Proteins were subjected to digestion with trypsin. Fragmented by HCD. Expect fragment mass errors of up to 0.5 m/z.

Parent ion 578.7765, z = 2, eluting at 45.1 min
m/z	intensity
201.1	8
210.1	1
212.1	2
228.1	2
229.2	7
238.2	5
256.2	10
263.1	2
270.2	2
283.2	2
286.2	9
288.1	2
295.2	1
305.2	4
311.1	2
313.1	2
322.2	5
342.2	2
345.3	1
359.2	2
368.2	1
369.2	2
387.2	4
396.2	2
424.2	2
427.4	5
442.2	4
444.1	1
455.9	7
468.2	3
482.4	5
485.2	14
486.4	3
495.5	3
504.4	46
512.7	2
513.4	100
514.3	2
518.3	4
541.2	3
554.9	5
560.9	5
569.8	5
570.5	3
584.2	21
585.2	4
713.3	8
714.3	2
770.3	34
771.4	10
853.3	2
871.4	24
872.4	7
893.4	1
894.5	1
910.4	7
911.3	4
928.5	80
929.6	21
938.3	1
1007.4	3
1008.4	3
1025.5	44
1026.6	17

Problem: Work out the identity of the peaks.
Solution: 322.2 is y2 | 485.2 is y3 | 584.2 is y4 | 713.3 is y5 | 770.3 is y6 | 871.4 is y7 | 928.5 is y8 | 1025.5 is y9 | 513.4 is y9(2+) | 229.2 is b2 | 286.2 is b3 | 387.2 is b4 | 444.1 is b5 | 305.2 is y2-NH3 | 468.2 is y3-NH3 | 853.3 is y7-H2O | 910.4 is y8-H2O | 504.4 is y9-H2O(2+) | 369.2 is b4-H2O | 201.1 is a2 | 359.2 is a4 | 569.8 is precursor-H2O(2+) | 486.4 is y3 iso1 | 585.2 is y4 iso1 | 714.3 is y5 iso1 | 771.4 is y6 iso1 | 872.4 is y7 iso1 | 929.6 is y8 iso1 | 1026.6 is y9 iso1

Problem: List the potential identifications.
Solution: MPGTGEVYFR
Reliability: firm
Alternative assignments: none

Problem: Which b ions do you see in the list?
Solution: b2, b3, b4 and b5.

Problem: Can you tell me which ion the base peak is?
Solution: The peak at m/z 513.4 belongs to y9(2+), i.e. the last 9 residues (PGTGEVYFR), charge 2+.

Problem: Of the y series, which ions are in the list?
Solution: y2, y3, y4, y5, y6, y7, y8 and y9.